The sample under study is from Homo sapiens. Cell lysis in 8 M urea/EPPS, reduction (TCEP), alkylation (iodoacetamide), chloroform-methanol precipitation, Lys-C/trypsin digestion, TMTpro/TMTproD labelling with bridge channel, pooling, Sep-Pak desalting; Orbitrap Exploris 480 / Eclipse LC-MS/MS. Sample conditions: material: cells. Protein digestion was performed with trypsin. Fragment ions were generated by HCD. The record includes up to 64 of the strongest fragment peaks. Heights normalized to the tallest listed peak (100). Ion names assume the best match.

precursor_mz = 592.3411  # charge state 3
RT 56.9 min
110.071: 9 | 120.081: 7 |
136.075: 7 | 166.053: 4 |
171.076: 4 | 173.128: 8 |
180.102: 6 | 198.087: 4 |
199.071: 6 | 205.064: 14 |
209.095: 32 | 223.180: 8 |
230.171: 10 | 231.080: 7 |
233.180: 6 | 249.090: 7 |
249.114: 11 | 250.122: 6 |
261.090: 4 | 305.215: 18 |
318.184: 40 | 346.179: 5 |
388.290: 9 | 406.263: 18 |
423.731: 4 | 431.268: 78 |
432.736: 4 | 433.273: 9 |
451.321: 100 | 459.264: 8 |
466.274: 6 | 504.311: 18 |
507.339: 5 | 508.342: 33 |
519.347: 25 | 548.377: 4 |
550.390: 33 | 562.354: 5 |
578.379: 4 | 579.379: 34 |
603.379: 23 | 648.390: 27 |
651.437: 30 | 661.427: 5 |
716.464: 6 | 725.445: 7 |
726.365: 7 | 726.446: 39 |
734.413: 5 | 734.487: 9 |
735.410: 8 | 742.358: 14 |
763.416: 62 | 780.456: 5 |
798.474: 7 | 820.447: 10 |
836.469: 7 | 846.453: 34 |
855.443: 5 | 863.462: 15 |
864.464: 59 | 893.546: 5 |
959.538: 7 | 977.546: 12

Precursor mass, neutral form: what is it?
1774.001 Da; that is (m/z − 1.00728) times 3.

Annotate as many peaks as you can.
231.080 -> internal-M[+15.9949]T-H2O; 249.090 -> internal-M[+15.9949]T; 305.215 -> tag ion; 406.263 -> b1; 451.321 -> y1; 519.347 -> b2; 550.390 -> y2; 648.390 -> b3; 651.437 -> y3; 763.416 -> b4; 780.456 -> y4-H2O; 798.474 -> y4; 836.469 -> a5; 846.453 -> b5-H2O; 864.464 -> b5; 893.546 -> y5-H2O; 959.538 -> b6-H2O; 977.546 -> b6

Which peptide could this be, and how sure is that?
[+304.2071]-TIEDTLM[+15.9949]TVK[+304.2071]
Certainty: 0.99
Other contenders: none in contention